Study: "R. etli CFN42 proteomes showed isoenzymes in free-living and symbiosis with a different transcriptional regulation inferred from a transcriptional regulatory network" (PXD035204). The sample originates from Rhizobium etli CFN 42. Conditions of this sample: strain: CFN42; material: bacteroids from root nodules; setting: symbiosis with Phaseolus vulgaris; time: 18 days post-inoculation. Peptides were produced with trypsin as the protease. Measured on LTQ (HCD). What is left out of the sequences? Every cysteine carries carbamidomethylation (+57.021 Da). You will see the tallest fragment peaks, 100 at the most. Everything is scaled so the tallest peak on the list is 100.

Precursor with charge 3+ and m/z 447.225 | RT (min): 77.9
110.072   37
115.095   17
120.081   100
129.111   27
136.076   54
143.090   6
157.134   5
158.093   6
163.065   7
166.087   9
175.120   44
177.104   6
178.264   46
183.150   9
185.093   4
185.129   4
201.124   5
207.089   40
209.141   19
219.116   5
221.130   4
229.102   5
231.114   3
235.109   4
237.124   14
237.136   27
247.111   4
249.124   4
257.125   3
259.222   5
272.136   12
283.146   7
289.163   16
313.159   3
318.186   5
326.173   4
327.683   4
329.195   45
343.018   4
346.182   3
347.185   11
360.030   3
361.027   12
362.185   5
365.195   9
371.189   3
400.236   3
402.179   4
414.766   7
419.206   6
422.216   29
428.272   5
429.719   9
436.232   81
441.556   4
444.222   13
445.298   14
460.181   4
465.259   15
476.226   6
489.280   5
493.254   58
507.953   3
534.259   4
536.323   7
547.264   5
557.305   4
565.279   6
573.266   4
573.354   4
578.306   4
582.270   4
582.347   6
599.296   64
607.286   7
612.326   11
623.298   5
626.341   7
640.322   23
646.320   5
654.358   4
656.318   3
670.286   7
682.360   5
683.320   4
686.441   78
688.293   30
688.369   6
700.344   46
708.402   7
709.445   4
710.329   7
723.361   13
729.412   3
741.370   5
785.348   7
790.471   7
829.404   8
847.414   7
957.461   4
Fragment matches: 110.072 -> imm(H), 120.081 -> imm(F), 136.076 -> imm(Y), 158.093 -> y1-NH3, 175.120 -> y1, 209.141 -> a2, 219.116 -> int(AF), 221.130 -> int(FT-CO), 231.114 -> int(FT-H2O), 237.136 -> b2, 249.124 -> int(FT), 257.125 -> int(QGA), 272.136 -> y2-NH3, 289.163 -> y2, 347.185 -> b3-H2O, 362.185 -> b7-H2O^2, 365.195 -> b3, 371.189 -> b7^2, 419.206 -> y3-NH3, 422.216 -> b4, 436.232 -> y3, 465.259 -> a5, 476.226 -> b5-NH3, 493.254 -> b5, 582.270 -> y4-NH3, 599.296 -> y4, 612.326 -> a6, 623.298 -> b6-NH3, 640.322 -> b6, 683.320 -> y5-NH3, 700.344 -> y5, 723.361 -> b7-H2O, 741.370 -> b7, 829.404 -> y6-H2O, 847.414 -> y6, 957.461 -> y8-H2O
Top hit: HVQGAFTYFNR (0.99)
Modified residues: none
Chemical formula: C62H86N18O16
Share of listed intensity explained: 55%
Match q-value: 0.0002
Protein match: Probable oxidoreductase protein (RHE_CH00272, Q2KDJ1)
Location: 147-157
Organism: Rhizobium etli
Measured neutral mass: 1338.653 Da